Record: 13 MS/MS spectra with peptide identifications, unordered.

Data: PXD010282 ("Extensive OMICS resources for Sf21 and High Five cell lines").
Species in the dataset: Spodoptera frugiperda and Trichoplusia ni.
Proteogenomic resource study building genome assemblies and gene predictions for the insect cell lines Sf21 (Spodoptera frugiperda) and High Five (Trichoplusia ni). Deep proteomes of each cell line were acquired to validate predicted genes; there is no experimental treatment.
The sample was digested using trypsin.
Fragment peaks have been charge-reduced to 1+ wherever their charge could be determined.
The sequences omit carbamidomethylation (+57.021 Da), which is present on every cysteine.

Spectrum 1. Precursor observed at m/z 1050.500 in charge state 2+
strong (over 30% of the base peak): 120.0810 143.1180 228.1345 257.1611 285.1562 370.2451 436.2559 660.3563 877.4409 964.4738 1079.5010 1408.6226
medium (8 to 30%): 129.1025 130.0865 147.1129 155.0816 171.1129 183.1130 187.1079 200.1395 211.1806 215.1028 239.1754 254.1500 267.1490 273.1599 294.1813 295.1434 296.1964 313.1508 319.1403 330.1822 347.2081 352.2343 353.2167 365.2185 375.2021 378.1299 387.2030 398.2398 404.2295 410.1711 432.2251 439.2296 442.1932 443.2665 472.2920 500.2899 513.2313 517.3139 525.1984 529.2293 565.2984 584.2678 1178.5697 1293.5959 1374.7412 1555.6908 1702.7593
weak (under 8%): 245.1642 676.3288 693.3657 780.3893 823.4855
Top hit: GIGGIFFDDVDSPSQEAAFK - 99%
Fragment assignments:
* 120.0810 = imm. F
* 129.1025 = y1-H2O+
* 130.0865 = y1-NH3+
* 143.1180 = a2+
* 147.1129 = y1+
* 171.1129 = b2+
* 187.1079 = internal-DV-CO
* 200.1395 = a3+
* 215.1028 = internal-DV
* 228.1345 = b3+
* 257.1611 = a4+
* 267.1490 = internal-FF-CO
* 285.1562 = b4+
* 294.1813 = y2+
* 295.1434 = internal-FF
* 313.1508 = internal-PSQ
* 347.2081 = y3-H2O+
* 365.2185 = y3+
* 370.2451 = a5+
* 375.2021 = internal-GGIF
* 378.1299 = internal-FDD
* 398.2398 = b5+
* 410.1711 = internal-FFD
* 436.2559 = y4+
* 442.1932 = internal-PSQE
* 513.2313 = internal-PSQEA
* 525.1984 = internal-FFDD
* 565.2984 = y5+
* 584.2678 = internal-PSQEAA
* 676.3288 = y6-NH3+
* 780.3893 = y7+
* 877.4409 = y8+
* 964.4738 = y9+
* 1079.5010 = y10+
* 1178.5697 = y11+
* 1293.5959 = y12+
* 1408.6226 = y13+
* 1555.6908 = y14+
* 1702.7593 = y15+

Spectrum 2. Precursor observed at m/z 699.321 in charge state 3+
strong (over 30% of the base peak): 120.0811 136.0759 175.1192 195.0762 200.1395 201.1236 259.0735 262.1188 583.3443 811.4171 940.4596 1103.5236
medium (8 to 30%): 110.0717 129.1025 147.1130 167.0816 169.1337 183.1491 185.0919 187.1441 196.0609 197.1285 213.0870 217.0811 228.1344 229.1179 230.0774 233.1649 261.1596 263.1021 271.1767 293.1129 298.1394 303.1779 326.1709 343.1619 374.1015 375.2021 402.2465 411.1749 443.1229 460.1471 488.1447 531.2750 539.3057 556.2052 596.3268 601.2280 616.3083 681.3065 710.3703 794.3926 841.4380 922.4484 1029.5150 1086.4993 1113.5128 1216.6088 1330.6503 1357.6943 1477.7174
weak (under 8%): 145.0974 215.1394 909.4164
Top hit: EM(+15.99)DNIFNIYETNGHVQR - 99%
Fragment assignments:
* 110.0717 = imm. H
* 120.0811 = imm. F
* 136.0759 = imm. Y
* 175.1192 = y1+
* 200.1395 = internal-NI-CO
* 213.0870 = b2-CH4SO+
* 228.1344 = internal-NI
* 230.0774 = internal-DN
* 233.1649 = internal-IF-CO
* 259.0735 = b2-H2O+
* 261.1596 = internal-IF
* 262.1188 = internal-FN
* 293.1129 = internal-YE
* 303.1779 = y2+
* 343.1619 = internal-DNI
* 374.1015 = b3-H2O+
* 375.2021 = internal-NIF
* 402.2465 = y3+
* 488.1447 = b4-H2O+
* 539.3057 = y4+
* 596.3268 = y5+
* 601.2280 = b5-H2O+
* 710.3703 = y6+
* 794.3926 = y7-NH3+
* 811.4171 = y7+
* 922.4484 = y8-H2O+
* 940.4596 = y8+
* 1086.4993 = y9-NH3+
* 1103.5236 = y9+
* 1216.6088 = y10+
* 1330.6503 = y11+
* 1477.7174 = y12+

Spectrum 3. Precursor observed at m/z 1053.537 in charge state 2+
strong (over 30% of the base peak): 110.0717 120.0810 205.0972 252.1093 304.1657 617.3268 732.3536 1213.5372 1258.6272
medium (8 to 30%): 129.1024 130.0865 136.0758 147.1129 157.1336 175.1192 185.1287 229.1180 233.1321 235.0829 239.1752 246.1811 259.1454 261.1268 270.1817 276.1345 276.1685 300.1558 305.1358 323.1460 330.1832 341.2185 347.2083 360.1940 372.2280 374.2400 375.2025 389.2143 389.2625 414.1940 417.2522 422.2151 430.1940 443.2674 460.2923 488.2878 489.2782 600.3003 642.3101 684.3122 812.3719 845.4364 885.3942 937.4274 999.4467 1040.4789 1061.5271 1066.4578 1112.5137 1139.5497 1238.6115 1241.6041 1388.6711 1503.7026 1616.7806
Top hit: DRM(+15.99)ALELESLQQMGVTLR - 90%
Fragment assignments:
* 175.1192 = y1+
* 372.2280 = y3-NH3+
* 389.2625 = y3+
* 732.3536 = b6+
* 845.4364 = b7+
* 1061.5271 = b9+

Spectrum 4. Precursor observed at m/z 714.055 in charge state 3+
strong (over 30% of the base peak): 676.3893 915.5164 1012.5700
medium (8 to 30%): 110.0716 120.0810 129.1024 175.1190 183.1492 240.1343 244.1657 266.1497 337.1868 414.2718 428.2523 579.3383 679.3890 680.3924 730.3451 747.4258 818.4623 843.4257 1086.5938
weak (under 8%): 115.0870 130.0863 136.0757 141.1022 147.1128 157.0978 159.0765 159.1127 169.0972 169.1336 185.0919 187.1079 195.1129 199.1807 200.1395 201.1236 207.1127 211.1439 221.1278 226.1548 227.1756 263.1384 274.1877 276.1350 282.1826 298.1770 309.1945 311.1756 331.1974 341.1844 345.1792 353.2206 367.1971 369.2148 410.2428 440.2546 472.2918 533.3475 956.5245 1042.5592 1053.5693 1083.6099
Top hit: ASVSGSSLSPLAAPPAAPPAVHR - 90%
Fragment assignments:
* 110.0716 = imm. H
* 141.1022 = internal-AP-CO
* 157.0978 = internal-SP-CO
* 159.0765 = b2+
* 159.1127 = internal-SV-CO
* 169.0972 = internal-AP
* 175.1190 = y1+
* 183.1492 = internal-PL-CO
* 185.0919 = internal-SP
* 187.1079 = internal-SV
* 195.1129 = internal-PP
* 201.1236 = internal-SL
* 211.1439 = internal-PL
* 240.1343 = b3-H2O+
* 266.1497 = internal-APP
* 282.1826 = internal-PLA
* 298.1770 = internal-LSP
* 337.1868 = internal-AAPP
* 345.1792 = b4+
* 353.2206 = internal-PLAA
* 369.2148 = internal-SPLA
* 579.3383 = y5+
* 676.3893 = y6+
* 747.4258 = y7+
* 818.4623 = y8+
* 915.5164 = y9+
* 1012.5700 = y10+
* 1083.6099 = y11+

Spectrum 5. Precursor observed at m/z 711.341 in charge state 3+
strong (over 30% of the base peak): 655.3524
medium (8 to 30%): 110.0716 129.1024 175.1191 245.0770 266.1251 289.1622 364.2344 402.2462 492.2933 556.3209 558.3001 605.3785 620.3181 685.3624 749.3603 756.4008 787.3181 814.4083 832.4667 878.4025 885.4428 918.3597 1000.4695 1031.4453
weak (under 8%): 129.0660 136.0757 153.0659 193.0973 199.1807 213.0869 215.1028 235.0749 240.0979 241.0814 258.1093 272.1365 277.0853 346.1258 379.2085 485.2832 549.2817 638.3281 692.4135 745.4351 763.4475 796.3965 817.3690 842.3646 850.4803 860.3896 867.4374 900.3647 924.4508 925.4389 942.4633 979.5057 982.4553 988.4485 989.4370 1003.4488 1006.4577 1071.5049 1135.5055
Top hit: LIHQLSASM(+15.99)EQEEAM(+15.99)INR - 99%
Fragment assignments:
* 110.0716 = imm. H
* 175.1191 = y1+
* 199.1807 = a2+
* 272.1365 = y2-NH3+
* 289.1622 = y2+
* 364.2344 = b3+
* 379.2085 = internal-IHQ
* 402.2462 = y3+
* 485.2832 = y4-CH4SO+
* 492.2933 = b4+
* 549.2817 = y4+
* 556.3209 = y5-CH4SO+
* 605.3785 = b5+
* 620.3181 = y5+
* 685.3624 = y6-CH4SO+
* 692.4135 = b6+
* 745.4351 = b7-H2O+
* 749.3603 = y6+
* 763.4475 = b7+
* 814.4083 = y7-CH4SO+
* 832.4667 = b8-H2O+
* 850.4803 = b8+
* 860.3896 = y7-H2O+
* 878.4025 = y7+
* 942.4633 = y8-CH4SO+
* 979.5057 = b9-H2O+
* 988.4485 = y8-H2O+
* 989.4370 = y8-NH3+
* 1006.4577 = y8+
* 1071.5049 = y9-CH4SO+
* 1135.5055 = y9+

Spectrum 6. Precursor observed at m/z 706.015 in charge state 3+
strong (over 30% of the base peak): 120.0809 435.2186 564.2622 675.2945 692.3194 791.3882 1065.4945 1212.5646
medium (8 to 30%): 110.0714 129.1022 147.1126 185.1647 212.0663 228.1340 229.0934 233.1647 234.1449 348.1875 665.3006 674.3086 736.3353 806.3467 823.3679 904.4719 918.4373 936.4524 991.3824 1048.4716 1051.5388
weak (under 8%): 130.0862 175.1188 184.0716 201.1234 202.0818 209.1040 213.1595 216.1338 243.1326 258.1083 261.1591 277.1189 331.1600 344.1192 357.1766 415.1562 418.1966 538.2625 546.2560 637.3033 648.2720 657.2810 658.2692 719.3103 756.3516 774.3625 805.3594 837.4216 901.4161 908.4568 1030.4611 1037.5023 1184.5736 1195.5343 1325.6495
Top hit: NNDALHASLEFLVQESNSK - 99%
Fragment assignments:
* 110.0714 = imm. H
* 120.0809 = imm. F
* 129.1022 = y1-H2O+
* 130.0862 = y1-NH3+
* 147.1126 = y1+
* 184.0716 = internal-SN-H2O
* 185.1647 = internal-LV-CO
* 201.1234 = internal-SL
* 202.0818 = internal-SN
* 209.1040 = internal-HA
* 212.0663 = b2-NH3+
* 213.1595 = internal-LV
* 216.1338 = y2-H2O+
* 228.1340 = internal-VQ
* 229.0934 = b2+
* 233.1647 = internal-FL-CO
* 234.1449 = y2+
* 243.1326 = internal-LE
* 258.1083 = internal-QE
* 261.1591 = internal-FL
* 277.1189 = internal-EF
* 331.1600 = y3-NH3+
* 344.1192 = b3+
* 348.1875 = y3+
* 357.1766 = internal-VQE
* 415.1562 = b4+
* 418.1966 = y4-NH3+
* 435.2186 = y4+
* 546.2560 = y5-H2O+
* 564.2622 = y5+
* 637.3033 = a6+
* 648.2720 = b6-NH3+
* 665.3006 = b6+
* 674.3086 = y6-H2O+
* 675.2945 = y6-NH3+
* 692.3194 = y6+
* 719.3103 = b7-NH3+
* 736.3353 = b7+
* 774.3625 = y7-NH3+
* 791.3882 = y7+
* 805.3594 = b8-H2O+
* 806.3467 = b8-NH3+
* 823.3679 = b8+
* 904.4719 = y8+
* 908.4568 = a9+
* 918.4373 = b9-H2O+
* 936.4524 = b9+
* 1037.5023 = a10+
* 1048.4716 = b10-NH3+
* 1051.5388 = y9+
* 1065.4945 = b10+
* 1184.5736 = a11+
* 1195.5343 = b11-NH3+
* 1212.5646 = b11+
* 1325.6495 = b12+

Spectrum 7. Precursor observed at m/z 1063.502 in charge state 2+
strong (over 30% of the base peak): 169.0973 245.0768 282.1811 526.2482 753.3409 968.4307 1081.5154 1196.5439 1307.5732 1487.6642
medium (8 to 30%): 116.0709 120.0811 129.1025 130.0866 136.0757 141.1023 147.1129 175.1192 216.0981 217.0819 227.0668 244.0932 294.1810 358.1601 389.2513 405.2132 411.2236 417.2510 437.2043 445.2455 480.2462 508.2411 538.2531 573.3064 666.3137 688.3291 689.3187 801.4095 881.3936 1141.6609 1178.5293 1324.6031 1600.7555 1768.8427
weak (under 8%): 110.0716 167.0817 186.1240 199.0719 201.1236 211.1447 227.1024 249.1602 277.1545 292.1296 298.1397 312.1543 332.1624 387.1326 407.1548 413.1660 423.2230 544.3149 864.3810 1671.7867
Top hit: EDIPALYQDLSQSQDEFK - 99%
Fragment assignments:
* 120.0811 = imm. F
* 129.1025 = y1-H2O+
* 130.0866 = y1-NH3+
* 136.0757 = imm. Y
* 141.1023 = internal-PA-CO
* 147.1129 = y1+
* 169.0973 = internal-PA
* 201.1236 = internal-LS
* 211.1447 = internal-IP
* 216.0981 = internal-SQ
* 217.0819 = a2+
* 227.0668 = b2-H2O+
* 244.0932 = internal-QD
* 245.0768 = b2+
* 277.1545 = y2-NH3+
* 282.1811 = internal-IPA
* 292.1296 = internal-YQ
* 294.1810 = y2+
* 358.1601 = b3+
* 405.2132 = y3-H2O+
* 407.1548 = internal-YQD
* 423.2230 = y3+
* 437.2043 = b4-H2O+
* 445.2455 = internal-PALY
* 508.2411 = b5-H2O+
* 526.2482 = b5+
* 538.2531 = y4+
* 573.3064 = internal-PALYQ
* 666.3137 = y5+
* 688.3291 = internal-PALYQD
* 753.3409 = y6+
* 864.3810 = y7-NH3+
* 881.3936 = y7+
* 968.4307 = y8+
* 1081.5154 = y9+
* 1178.5293 = y10-H2O+
* 1196.5439 = y10+
* 1307.5732 = y11-NH3+
* 1324.6031 = y11+
* 1487.6642 = y12+
* 1600.7555 = y13+
* 1671.7867 = y14+
* 1768.8427 = y15+

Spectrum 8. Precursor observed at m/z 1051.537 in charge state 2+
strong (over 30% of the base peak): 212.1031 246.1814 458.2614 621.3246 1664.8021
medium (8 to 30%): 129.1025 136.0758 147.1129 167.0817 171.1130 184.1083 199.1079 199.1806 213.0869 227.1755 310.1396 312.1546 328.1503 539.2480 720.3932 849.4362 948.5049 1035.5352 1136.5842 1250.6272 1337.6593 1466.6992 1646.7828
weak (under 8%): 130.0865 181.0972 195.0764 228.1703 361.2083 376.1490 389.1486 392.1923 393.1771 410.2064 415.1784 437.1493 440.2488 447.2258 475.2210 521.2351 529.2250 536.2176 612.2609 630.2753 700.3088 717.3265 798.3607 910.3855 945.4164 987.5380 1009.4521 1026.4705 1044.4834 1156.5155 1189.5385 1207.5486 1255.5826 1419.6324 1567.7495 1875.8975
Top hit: LLPNPTESNTSVEVYPDVK - 99%
Fragment assignments:
* 129.1025 = y1-H2O+
* 130.0865 = y1-NH3+
* 136.0758 = imm. Y
* 147.1129 = y1+
* 171.1130 = internal-PT-CO
* 181.0972 = internal-PT-H2O
* 184.1083 = internal-PN-CO
* 199.1079 = internal-PT
* 199.1806 = a2+
* 212.1031 = internal-PN
* 213.0869 = internal-PD
* 227.1755 = b2+
* 228.1703 = y2-H2O+
* 246.1814 = y2+
* 310.1396 = internal-PTE-H2O
* 312.1546 = internal-PDV
* 328.1503 = internal-PTE
* 361.2083 = y3+
* 376.1490 = internal-YPD
* 410.2064 = internal-PNPT
* 415.1784 = internal-PTES
* 440.2488 = y4-H2O+
* 458.2614 = y4+
* 475.2210 = internal-VYPD
* 529.2250 = internal-PTESN
* 539.2480 = internal-PNPTE
* 621.3246 = y5+
* 630.2753 = internal-PTESNT
* 720.3932 = y6+
* 849.4362 = y7+
* 948.5049 = y8+
* 1035.5352 = y9+
* 1136.5842 = y10+
* 1250.6272 = y11+
* 1337.6593 = y12+
* 1466.6992 = y13+
* 1567.7495 = y14+
* 1646.7828 = y15-H2O+
* 1664.8021 = y15+
* 1875.8975 = y17+

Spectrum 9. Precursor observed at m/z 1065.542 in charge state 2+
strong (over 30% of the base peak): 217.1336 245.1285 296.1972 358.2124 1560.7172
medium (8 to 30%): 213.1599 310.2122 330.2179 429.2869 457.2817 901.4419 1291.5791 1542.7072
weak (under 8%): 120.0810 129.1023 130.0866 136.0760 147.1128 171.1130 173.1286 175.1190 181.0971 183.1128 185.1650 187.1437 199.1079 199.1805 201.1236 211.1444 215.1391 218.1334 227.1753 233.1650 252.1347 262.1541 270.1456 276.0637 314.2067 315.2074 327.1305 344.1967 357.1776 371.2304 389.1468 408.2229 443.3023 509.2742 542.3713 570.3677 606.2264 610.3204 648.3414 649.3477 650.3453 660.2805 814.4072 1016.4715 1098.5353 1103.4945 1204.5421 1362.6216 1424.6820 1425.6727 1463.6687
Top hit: VLPFIPTASTSDSGFTTNFK - 99%
Fragment assignments:
* 120.0810 = imm. F
* 129.1023 = y1-H2O+
* 130.0866 = y1-NH3+
* 147.1128 = y1+
* 185.1650 = a2+
* 213.1599 = b2+
* 252.1347 = internal-PTA-H2O
* 270.1456 = internal-PTA
* 310.2122 = b3+
* 357.1776 = internal-PTAS
* 358.2124 = internal-LPF
* 408.2229 = y3+
* 429.2869 = a4+
* 457.2817 = b4+
* 509.2742 = y4+
* 542.3713 = a5+
* 570.3677 = b5+
* 610.3204 = y5+
* 814.4072 = y7+
* 901.4419 = y8+
* 1016.4715 = y9+
* 1103.4945 = y10+
* 1204.5421 = y11+
* 1291.5791 = y12+
* 1362.6216 = y13+
* 1463.6687 = y14+
* 1542.7072 = y15-H2O+
* 1560.7172 = y15+

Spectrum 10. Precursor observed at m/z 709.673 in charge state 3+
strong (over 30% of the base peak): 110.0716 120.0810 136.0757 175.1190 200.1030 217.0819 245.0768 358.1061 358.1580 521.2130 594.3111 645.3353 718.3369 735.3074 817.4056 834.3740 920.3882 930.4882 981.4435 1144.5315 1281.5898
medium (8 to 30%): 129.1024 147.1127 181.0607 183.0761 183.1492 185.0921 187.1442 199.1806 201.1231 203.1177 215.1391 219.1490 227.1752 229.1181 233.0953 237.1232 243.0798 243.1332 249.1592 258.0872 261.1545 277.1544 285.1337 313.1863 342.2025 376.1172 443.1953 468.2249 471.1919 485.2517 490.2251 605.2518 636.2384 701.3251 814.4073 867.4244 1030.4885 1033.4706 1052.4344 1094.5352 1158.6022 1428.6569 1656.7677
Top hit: DELLDIFHNYCLPHGQR - 99%
Fragment assignments:
* 110.0716 = imm. H
* 120.0810 = imm. F
* 136.0757 = imm. Y
* 175.1190 = y1+
* 217.0819 = a2+
* 245.0768 = b2+
* 342.2025 = internal-LLD
* 358.1580 = b3+
* 594.3111 = y5+
* 867.4244 = y7+
* 1030.4885 = y8+
* 1144.5315 = y9+
* 1281.5898 = y10+
* 1428.6569 = y11+
* 1656.7677 = y13+

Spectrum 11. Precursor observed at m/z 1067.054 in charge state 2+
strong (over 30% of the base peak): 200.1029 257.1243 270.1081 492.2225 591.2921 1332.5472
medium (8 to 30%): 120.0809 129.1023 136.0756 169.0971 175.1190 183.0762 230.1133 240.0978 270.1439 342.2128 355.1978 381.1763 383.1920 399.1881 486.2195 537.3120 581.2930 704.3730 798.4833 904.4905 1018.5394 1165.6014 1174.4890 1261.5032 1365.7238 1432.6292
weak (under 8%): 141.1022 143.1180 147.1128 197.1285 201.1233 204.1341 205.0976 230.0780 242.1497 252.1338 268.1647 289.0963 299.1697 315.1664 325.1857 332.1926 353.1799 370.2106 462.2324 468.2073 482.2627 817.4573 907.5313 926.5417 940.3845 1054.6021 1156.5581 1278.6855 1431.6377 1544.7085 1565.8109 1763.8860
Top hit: AQGLPATESIFNSLIVCQGK - 99%
Fragment assignments:
* 120.0809 = imm. F
* 129.1023 = y1-H2O+
* 141.1022 = internal-PA-CO
* 147.1128 = y1+
* 169.0971 = internal-PA
* 183.0762 = b2-NH3+
* 200.1029 = b2+
* 201.1233 = internal-SI
* 204.1341 = y2+
* 240.0978 = b3-NH3+
* 252.1338 = internal-PAT-H2O
* 257.1243 = b3+
* 268.1647 = internal-GLP
* 270.1439 = internal-PAT
* 289.0963 = internal-CQ
* 299.1697 = internal-QGL
* 315.1664 = y3-NH3+
* 332.1926 = y3+
* 342.2128 = a4+
* 353.1799 = b4-NH3+
* 370.2106 = b4+
* 399.1881 = internal-PATE
* 462.2324 = internal-SIFN
* 486.2195 = internal-PATES
* 492.2225 = y4+
* 591.2921 = y5+
* 704.3730 = y6+
* 817.4573 = y7+
* 904.4905 = y8+
* 1018.5394 = y9+
* 1165.6014 = y10+
* 1278.6855 = y11+
* 1365.7238 = y12+
* 1763.8860 = y16+

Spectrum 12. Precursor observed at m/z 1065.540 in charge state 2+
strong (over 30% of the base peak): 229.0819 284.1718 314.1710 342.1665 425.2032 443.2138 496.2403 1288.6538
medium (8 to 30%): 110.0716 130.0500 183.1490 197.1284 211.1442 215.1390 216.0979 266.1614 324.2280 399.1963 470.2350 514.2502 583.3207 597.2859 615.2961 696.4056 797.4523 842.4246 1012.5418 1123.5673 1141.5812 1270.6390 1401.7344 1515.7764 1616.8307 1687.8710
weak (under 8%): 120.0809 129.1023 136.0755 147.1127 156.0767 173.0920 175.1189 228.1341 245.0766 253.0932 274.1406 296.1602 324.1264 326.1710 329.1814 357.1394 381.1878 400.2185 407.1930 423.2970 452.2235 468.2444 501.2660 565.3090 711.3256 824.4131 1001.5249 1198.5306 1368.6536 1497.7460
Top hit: (+42.01)-GELTATNLFESQTILADHK - 99%
Fragment assignments:
* 110.0716 = imm. H
* 120.0809 = imm. F
* 129.1023 = y1-H2O+
* 147.1127 = y1+
* 173.0920 = internal-TA
* 197.1284 = internal-LT-H2O
* 215.1390 = internal-LT
* 216.0979 = internal-TN
* 228.1341 = internal-NL
* 229.0819 = b2+
* 253.0932 = internal-DH
* 266.1614 = y2-H2O+
* 274.1406 = internal-TAT
* 284.1718 = y2+
* 314.1710 = a3+
* 324.1264 = internal-ADH
* 329.1814 = internal-TNL
* 342.1665 = b3+
* 381.1878 = y3-H2O+
* 399.1963 = y3+
* 400.2185 = internal-ATNL
* 425.2032 = b4-H2O+
* 443.2138 = b4+
* 452.2235 = y4-H2O+
* 470.2350 = y4+
* 496.2403 = b5-H2O+
* 514.2502 = b5+
* 565.3090 = y5-H2O+
* 583.3207 = y5+
* 597.2859 = b6-H2O+
* 615.2961 = b6+
* 696.4056 = y6+
* 711.3256 = b7-H2O+
* 797.4523 = y7+
* 824.4131 = b8-H2O+
* 842.4246 = b8+
* 1012.5418 = y9+
* 1123.5673 = y10-H2O+
* 1141.5812 = y10+
* 1270.6390 = y11-H2O+
* 1288.6538 = y11+
* 1401.7344 = y12+
* 1515.7764 = y13+
* 1616.8307 = y14+
* 1687.8710 = y15+

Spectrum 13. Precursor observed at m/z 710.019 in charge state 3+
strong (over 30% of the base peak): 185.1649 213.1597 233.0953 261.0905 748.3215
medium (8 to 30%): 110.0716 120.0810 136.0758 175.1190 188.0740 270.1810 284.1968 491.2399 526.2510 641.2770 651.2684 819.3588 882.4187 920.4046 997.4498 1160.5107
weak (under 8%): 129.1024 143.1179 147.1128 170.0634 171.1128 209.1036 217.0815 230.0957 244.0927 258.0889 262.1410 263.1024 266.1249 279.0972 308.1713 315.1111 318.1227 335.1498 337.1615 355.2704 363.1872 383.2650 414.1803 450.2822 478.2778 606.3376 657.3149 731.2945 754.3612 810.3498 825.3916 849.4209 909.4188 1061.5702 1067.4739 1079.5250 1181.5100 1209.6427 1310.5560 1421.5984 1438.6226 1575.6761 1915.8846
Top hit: IVAVVAHQENFTAPCGVCR - 99%
Fragment assignments:
* 110.0716 = imm. H
* 120.0810 = imm. F
* 143.1179 = internal-VA-CO
* 171.1128 = internal-VA
* 175.1190 = y1+
* 185.1649 = a2+
* 209.1036 = internal-AH
* 213.1597 = b2+
* 230.0957 = internal-PC-CO
* 244.0927 = internal-EN
* 258.0889 = internal-PC
* 266.1249 = internal-HQ
* 270.1810 = internal-VAV
* 284.1968 = b3+
* 308.1713 = internal-VAH
* 315.1111 = internal-PCG
* 318.1227 = y2-NH3+
* 335.1498 = y2+
* 337.1615 = internal-AHQ
* 355.2704 = a4+
* 383.2650 = b4+
* 414.1803 = internal-PCGV
* 491.2399 = y4+
* 651.2684 = y5+
* 731.2945 = y6-NH3+
* 748.3215 = y6+
* 819.3588 = y7+
* 920.4046 = y8+
* 1061.5702 = b10+
* 1067.4739 = y9+
* 1181.5100 = y10+
* 1310.5560 = y11+
* 1421.5984 = y12-NH3+
* 1438.6226 = y12+
* 1575.6761 = y13+
* 1915.8846 = y17+